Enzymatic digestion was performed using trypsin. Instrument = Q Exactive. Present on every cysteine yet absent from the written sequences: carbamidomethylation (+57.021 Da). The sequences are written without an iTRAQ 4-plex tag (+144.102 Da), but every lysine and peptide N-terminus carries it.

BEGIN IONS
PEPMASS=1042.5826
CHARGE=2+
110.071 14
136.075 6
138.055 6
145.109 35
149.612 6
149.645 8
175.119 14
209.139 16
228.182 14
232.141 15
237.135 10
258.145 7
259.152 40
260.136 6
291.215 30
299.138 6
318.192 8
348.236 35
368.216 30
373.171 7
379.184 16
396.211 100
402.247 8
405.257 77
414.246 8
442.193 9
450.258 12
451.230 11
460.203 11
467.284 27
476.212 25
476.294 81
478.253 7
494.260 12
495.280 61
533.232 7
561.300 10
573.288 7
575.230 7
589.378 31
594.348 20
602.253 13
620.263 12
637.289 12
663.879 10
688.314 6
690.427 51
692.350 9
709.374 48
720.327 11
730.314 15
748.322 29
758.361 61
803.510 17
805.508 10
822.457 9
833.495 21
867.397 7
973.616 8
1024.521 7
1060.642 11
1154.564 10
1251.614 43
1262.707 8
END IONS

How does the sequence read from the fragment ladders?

The neutral mass is 2083.151 Da for the 2+ precursor at m/z 1042.5826.

y fragments, read from the C-terminus, starting with one water and one proton (19.018):
y1 291.215: +272.197 = K(+144.10)
y2 348.236: +57.021 = G
y3 405.257: +57.021 = G
y4 476.294: +71.037 = A
y5 589.378: +113.084 = L/I
y6 690.427: +101.049 = T
y7 803.510: +113.083 = L/I
y9 973.616: +170.106 = possibly A + V, or G + L/I
y10 1060.642: +87.026 = S
y12 1262.707: +202.065 = possibly A + M, or D + S
From: last y ion; to: whole peptide (MH+); difference: 821.45 = an open gap

b ladder as read from the N-terminus, with a proton (1.007) as the base:
b1 259.152: +258.145 = N with the terminal +144.10
b2 396.211: +137.059 = H
b3 495.280: +99.069 = V
b4 594.348: +99.068 = V
b5 709.374: +115.026 = D
b6 822.457: +113.083 = L/I
b8 1024.521: +202.064 = possibly A + M, or D + S

Putting the steps together: NHVVDL[202.064]S[170.106]LTLAGGK. This is not a full sequence. Any L could be I.

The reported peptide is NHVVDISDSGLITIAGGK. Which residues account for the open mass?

- SD: calculated 202.059, observed 202.064
- GL: calculated 170.106, observed 170.106
Calculated mass 2083.152 Da; observed 2083.151 Da.

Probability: 99%
Assigned peaks: y1 at 291.215, y2 at 348.236, y3 at 405.257, y4 at 476.294, y5 at 589.378, y6 at 690.427, y7 at 803.510, y9 at 973.616, y10 at 1060.642, y12 at 1262.707, b1 at 259.152, b2 at 396.211, b3 at 495.280, b4 at 594.348, b5 at 709.374, b6 at 822.457, b8 at 1024.521, b2-NH3 at 379.184, b3-NH3 at 478.253, b5-NH3 at 692.350, a2 at 368.216, a3 at 467.284, internal HV-CO at 209.139, internal HV at 237.135, internal SGL at 258.145, internal DSGL at 373.171, internal HVVD at 451.230, immonium H at 110.071, tag ion at 145.109